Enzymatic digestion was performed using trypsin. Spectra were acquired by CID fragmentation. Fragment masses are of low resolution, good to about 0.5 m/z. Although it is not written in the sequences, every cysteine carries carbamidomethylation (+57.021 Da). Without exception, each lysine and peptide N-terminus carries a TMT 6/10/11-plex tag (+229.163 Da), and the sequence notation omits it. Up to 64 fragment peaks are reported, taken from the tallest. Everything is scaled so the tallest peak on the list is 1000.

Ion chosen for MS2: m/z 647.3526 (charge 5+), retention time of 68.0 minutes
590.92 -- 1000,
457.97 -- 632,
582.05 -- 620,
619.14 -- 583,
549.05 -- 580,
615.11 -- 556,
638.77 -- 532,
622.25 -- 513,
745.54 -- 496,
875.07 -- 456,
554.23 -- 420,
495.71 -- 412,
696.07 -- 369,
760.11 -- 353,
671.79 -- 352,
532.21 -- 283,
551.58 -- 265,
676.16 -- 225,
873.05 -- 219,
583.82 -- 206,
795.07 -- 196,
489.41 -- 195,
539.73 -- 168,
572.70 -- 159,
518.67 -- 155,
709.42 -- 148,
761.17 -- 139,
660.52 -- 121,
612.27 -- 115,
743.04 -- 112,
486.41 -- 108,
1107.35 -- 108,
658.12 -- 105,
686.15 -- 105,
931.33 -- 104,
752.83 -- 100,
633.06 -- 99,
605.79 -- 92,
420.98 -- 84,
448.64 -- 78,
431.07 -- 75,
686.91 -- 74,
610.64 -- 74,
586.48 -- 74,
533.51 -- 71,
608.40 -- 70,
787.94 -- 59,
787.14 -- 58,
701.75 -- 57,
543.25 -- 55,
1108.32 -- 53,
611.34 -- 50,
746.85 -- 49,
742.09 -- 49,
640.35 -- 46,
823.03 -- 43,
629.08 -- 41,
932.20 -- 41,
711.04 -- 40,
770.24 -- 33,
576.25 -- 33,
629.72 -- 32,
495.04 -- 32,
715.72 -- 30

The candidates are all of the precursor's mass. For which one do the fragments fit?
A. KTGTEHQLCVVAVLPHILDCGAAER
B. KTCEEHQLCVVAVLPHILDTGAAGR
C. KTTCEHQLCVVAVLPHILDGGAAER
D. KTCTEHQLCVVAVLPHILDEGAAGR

B; KTCEEHQLCVVAVLPHILDTGAAGR. Matching the b and y ions to the spectrum gives 3 for A, 30 for B, 9 for C and 10 for D.

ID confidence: confident, 99%
Explained peaks: 431.07 [y5], 532.21 [y6], 760.11 [y8], 873.05 [y9], 1107.35 [y11], 610.64 [y12++], 660.52 [y13++], 696.07 [y14++], 745.54 [y15++], 795.07 [y16++], 875.07 [y17++], 583.82 [y17+++], 931.33 [y18++], 752.83 [y21+++], 489.41 [b4++], 622.25 [b6++], 686.15 [b7++], 638.77 [b12+++], 671.79 [b13+++], 629.08 [y7-H2O], 742.09 [y8-H2O], 554.23 [y11++ or b5++], 743.04 [b8++ or y8-NH3], 761.17 [y8 13C], 1108.32 [y11 13C]